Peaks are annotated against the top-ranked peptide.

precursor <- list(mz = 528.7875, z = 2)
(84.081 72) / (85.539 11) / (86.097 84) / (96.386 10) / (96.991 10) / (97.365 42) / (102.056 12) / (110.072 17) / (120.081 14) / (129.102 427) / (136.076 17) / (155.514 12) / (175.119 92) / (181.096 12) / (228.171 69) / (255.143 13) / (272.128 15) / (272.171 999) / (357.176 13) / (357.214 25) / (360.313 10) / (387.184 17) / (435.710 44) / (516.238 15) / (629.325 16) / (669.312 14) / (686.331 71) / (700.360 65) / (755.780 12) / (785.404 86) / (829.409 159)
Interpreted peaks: y1 = 175.12, y2 = 272.17, y4 = 516.24, y5 = 629.33, y6 = 700.36, y7 = 829.41, b2 = 228.17, b3 = 357.21, b7 = 785.40, y2-NH3 = 255.14, imm K-NH3 = 84.08, imm L/I = 86.10, imm E = 102.06
First choice: VKEALEDPR (prob. 99%)
Modifications: none
Chemical formula: C45H77N13O16
Matched intensity: 69%
Bond coverage: 6 of 8
Observed mass: 1055.560 Da

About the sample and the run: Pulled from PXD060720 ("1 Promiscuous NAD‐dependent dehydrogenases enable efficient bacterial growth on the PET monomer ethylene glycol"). The analysed material came from Paracoccus denitrificans SD1. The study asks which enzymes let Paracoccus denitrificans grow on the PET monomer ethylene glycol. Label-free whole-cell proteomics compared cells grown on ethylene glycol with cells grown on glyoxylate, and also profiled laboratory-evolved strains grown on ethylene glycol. Sample conditions: material: cells. The digestion used trypsin. Instrument = Orbitrap Exploris 480; fragmentation = HCD.